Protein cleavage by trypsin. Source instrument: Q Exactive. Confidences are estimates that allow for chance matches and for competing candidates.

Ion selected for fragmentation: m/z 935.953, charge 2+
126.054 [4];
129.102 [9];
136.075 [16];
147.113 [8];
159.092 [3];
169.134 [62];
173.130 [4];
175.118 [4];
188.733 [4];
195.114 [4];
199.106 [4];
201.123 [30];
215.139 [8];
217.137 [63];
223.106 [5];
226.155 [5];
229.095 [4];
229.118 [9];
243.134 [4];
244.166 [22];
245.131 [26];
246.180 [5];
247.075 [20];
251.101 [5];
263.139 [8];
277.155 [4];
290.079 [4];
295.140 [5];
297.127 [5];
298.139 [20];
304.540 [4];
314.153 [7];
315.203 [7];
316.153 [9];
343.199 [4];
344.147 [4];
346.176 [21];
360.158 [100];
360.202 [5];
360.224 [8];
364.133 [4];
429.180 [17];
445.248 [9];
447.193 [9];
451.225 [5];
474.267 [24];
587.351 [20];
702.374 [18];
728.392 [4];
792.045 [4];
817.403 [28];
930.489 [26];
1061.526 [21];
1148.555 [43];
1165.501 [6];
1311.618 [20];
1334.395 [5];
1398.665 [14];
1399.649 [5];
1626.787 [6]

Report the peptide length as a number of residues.
Residues: 16.

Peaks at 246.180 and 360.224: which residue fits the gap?
Observed 114.044, residue mass 114.043, matched to asparagine (N).

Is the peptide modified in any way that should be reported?
Modifications to report: none.

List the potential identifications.
  LMDLSYSMLDDLNNVK (secure)

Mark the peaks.
360.16 [b3]; 217.14 [a2]; 1148.56 [y10]; 201.12 [int(LS)]; 817.40 [y7]; 930.49 [y8]; 245.13 [b2]; 474.27 [y4]; 1061.53 [y9]; 247.08 [int(MD)]; 1311.62 [y11]; 587.35 [y5]; 298.14 [int(DLS-18)]; 702.37 [y6]; 136.08 [imm(Y)]; 1398.67 [y12]; 229.12 [int(DL)]; 129.10 [y1-18]; 316.15 [int(DLS)]; 447.19 [int(MDLS)]; 360.22 [y3]; 147.11 [y1]; 246.18 [y2]; 223.11 [int(SY-28)]; 251.10 [int(SY)]; 229.10 [int(NN)]; 343.20 [y3-17]; 344.15 [int(LDD)]; 173.13 [int(LS-28)]

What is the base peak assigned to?
Ion: b3. m/z: 360.158. Corresponds to the first 3 residues (LMD), charge 1+.